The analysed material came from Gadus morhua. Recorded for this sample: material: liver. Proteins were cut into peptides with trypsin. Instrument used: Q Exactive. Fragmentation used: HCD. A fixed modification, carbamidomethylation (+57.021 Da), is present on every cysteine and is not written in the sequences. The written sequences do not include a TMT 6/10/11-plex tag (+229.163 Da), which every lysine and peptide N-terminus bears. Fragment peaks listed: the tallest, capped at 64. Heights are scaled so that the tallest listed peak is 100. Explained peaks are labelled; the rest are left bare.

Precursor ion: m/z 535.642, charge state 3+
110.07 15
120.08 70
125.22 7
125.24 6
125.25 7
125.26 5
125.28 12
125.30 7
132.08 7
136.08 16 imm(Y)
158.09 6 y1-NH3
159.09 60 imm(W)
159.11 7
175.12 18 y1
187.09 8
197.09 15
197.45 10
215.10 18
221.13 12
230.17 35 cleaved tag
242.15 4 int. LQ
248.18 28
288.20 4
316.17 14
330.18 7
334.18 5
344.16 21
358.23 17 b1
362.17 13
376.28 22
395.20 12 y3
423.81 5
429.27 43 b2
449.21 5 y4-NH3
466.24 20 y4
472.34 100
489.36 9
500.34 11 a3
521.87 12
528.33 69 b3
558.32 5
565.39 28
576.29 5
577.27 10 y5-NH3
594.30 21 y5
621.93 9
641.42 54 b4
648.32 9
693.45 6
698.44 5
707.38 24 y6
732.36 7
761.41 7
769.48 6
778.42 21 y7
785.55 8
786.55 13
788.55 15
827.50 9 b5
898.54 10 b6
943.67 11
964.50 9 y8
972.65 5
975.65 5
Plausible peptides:
  QAVIWALQAGYR, probability 99%
Elemental formula: C72[13C]4H118N19[15N]O18; Cleavages seen: 10 of 11; Protein: alcohol dehydrogenase (NADP(+)) (akr1a1b, A0A8C5FV37); Taxon: Gadus morhua; Precursor neutral mass: 1603.904 Da; Residues whose order the peaks leave open: G10-Y11